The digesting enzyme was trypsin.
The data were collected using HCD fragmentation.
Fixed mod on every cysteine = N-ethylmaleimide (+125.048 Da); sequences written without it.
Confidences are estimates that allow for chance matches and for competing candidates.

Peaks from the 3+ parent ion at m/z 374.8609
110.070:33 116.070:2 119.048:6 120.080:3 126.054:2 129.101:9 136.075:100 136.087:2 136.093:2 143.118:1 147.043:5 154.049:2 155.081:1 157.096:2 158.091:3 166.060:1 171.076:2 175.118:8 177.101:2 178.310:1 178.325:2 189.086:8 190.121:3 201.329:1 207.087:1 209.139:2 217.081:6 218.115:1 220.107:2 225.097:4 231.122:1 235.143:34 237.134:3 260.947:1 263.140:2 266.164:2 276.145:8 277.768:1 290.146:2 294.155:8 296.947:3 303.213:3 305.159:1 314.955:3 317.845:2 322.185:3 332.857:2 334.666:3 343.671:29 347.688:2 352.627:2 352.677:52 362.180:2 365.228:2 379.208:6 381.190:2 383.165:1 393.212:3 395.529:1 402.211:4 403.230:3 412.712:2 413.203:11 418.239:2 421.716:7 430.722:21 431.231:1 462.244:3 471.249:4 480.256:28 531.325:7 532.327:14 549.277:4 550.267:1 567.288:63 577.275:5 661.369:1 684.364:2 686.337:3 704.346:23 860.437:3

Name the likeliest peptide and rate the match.
1) YVGVHSTGFR 0.99

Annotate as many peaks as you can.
{"H immonium": 110.070, "F immonium": 120.080, "int VG-CO": 129.101, "Y immonium": 136.075, "int VG": 157.096, "y1-NH3": 158.091, "int ST-H2O": 171.076, "y1": 175.118, "int ST": 189.086, "int HS-H2O": 207.087, "int VH-CO": 209.139, "int HS": 225.097, "a2": 235.143, "int VH": 237.134, "b2": 263.140, "int GVH": 294.155, "y2-NH3": 305.159, "y2": 322.185, "y6-H2O(2+)": 343.671, "y6(2+)": 352.677, "y3-NH3": 362.180, "y3": 379.208, "int GVHS": 381.190, "int HSTG": 383.165, "y7(2+)": 402.211, "y8-H2O(2+)": 421.716, "y8(2+)": 430.722, "y4-H2O": 462.244, "y9-H2O(2+)": 471.249, "y4": 480.256, "y5-H2O": 549.277, "y5-NH3": 550.267, "y5": 567.288, "y6-H2O": 686.337, "y6": 704.346, "y8": 860.437}

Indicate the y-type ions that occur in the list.
y1, y2, y3, y4, y5, y6, y7 and y8.

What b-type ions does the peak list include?
b2.

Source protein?
ATP-dependent RNA helicase SUB2 (RHTO0S_05e02608g, A0A061B046, Rhodotorula toruloides), residues 52 to 61; it is shared, with other genes numbering 2.

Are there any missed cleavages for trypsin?
The peptide contains none.